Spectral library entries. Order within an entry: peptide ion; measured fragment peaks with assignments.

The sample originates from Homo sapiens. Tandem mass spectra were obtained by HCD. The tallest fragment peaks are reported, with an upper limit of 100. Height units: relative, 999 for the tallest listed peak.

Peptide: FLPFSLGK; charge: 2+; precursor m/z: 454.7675
114.0922	12	?
120.0813	726	Imm-F
129.1027	96	y1-H2O
130.0864	14	y1-NH3
143.1182	14	?
147.1133	32	y1
175.1190	16	?
186.1239	20	y2-H2O
201.1234	14	internal-SL
204.1353	101	y2
213.9930	58	?
217.1343	125	internal-PF-CO
230.0115	44	?
232.0031	32	?
233.1655	786	a2
241.9996	16	?
245.1291	80	internal-PF
259.0452	14	?
261.1602	109	b2
295.0122	15	?
305.9912	31	?
306.9770	17	?
314.1510	68	internal-PFS-H2O
315.6850	32	y6-H2O^2+
317.2192	82	y3
324.6903	510	y6^2+
332.1609	142	internal-PFS
386.2411	13	y4-H2O
394.9377	10	?
399.2426	17	?
404.2514	234	y4
409.9503	20	?
417.2491	51	?
426.9742	10	?
427.2339	70	?
436.9602	13	?
444.8403	17	?
444.9912	13	?
445.2440	64	internal-LPFS
445.7747	15	?
464.9687	194	?
465.9593	265	?
474.2723	15	?
501.8157	12	?
502.3195	13	?
520.2773	47	?
551.3190	199	y5
559.3661	10	?
630.3652	34	y6-H2O
648.3732	999	y6
761.4595	11	y7
900.4611	12	?
How sure: 90%
Close rivals: FIPFSLGK, 5%

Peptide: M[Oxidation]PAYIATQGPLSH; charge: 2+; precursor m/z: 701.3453
110.0713	535	Imm-H
125.0708	75	?
136.0754	204	Imm-Y
141.1019	71	internal-PA-CO
153.1017	85	?
155.0812	52	internal-GP
156.0764	745	y1
169.0968	209	internal-PA
175.1185	101	?
178.0970	126	?
179.0798	59	?
181.0966	950	b2-CH4SO
183.1483	72	?
207.1119	101	?
213.0867	146	?
217.0990	83	a2
224.1025	145	?
225.0974	346	y2-H2O
228.0684	64	?
234.1236	218	?
235.1210	219	?
243.1081	537	y2
245.0947	999	b2
249.1594	80	?
252.1335	536	b3-CH4SO
266.1122	60	?
268.1651	49	internal-GPL
283.1407	48	internal-QGP
288.1435	104	?
298.1213	193	b3-H2O
298.1738	70	internal-PLS
299.1018	68	?
314.1516	58	?
316.1317	566	b3
332.1326	205	?
332.1610	226	internal-PAY
342.1439	681	?
348.1899	52	internal-AYI
351.2018	93	?
355.1984	63	internal-GPLS
356.1944	63	y3
360.1542	170	?
370.1380	87	?
379.1965	56	?
387.2043	104	?
415.1988	312	b4-CH4SO
417.2092	87	?
435.2319	54	y4-H2O
445.2439	129	internal-PAYI
451.1996	135	a4
453.2451	414	y4
455.2265	115	?
461.1870	57	b4-H2O
466.2236	61	?
479.1957	350	b4
480.1921	58	?
482.3081	87	?
483.2260	74	?
492.2536	118	y5-H2O
500.2878	71	?
510.2659	764	y5
516.2798	53	internal-PAYIA
528.2792	192	b5-CH4SO
550.3019	80	?
564.2891	97	?
574.2764	53	?
592.2782	145	b5
599.3182	126	b6-CH4SO
620.3113	129	y6-H2O
621.2979	364	y6-NH3
637.3278	99	?
638.3220	149	y6
655.3400	61	?
669.3447	122	precursor-CH4SO^2+
683.3256	65	?
691.3121	55	?
691.8167	76	?
692.3259	179	?
721.3615	89	y7-H2O
739.3715	487	y7
758.3552	77	?
774.3886	58	?
775.3685	53	?
790.3451	135	?
792.3732	388	?
810.4082	776	y8
885.4462	61	b9-CH4SO
905.4691	115	?
923.4923	505	y9
1050.5002	88	?
1051.4993	135	?
1052.5138	208	?
1068.5515	57	y10-H2O
1069.5366	55	y10-NH3
1086.5531	403	y10
1150.5159	49	?
1157.5919	149	y11
1167.5377	100	?
1254.6479	54	y12
1265.5977	48	?
How sure: 99%